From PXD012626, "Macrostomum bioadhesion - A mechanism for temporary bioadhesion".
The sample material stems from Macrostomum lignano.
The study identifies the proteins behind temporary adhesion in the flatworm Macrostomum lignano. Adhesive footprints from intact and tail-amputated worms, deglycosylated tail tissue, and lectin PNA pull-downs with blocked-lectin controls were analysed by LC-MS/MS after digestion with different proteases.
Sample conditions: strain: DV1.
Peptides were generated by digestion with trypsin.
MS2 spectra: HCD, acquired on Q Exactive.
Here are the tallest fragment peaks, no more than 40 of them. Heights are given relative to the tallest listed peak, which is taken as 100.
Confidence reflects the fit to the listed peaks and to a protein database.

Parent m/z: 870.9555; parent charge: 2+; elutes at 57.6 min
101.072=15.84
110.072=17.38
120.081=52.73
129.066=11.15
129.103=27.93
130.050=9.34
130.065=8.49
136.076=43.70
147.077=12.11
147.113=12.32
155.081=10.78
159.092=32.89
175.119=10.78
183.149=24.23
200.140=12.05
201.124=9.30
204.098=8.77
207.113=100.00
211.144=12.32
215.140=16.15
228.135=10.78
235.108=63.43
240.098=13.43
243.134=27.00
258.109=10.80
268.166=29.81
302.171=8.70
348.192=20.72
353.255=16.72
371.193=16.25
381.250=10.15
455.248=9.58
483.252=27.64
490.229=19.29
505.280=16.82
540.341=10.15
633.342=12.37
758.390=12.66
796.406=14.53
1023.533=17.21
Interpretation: SFLEQINLYQNMLK [99%]
Chemical formula: C79H125N19O23S
Monoisotopic mass: 1739.8916 Da
Error: +2.8 ppm
Intensity explained: 63%
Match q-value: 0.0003
Precursor neutral mass: 1739.896 Da
Peaks accounted for: 101.072: imm Q, 120.081: imm F, 129.103: y1-H2O, 136.076: imm Y, 147.113: y1, 200.140: internal IN-CO, 207.113: a2, 215.140: internal LE-CO, 228.135: internal IN, 235.108: b2, 240.098: internal EQ-H2O, 243.134: internal LE, 258.109: internal EQ, 348.192: b3, 371.193: internal LEQ, 455.248: y7^2, 505.280: y4, 633.342: y5, 796.406: y6, 1023.533: y8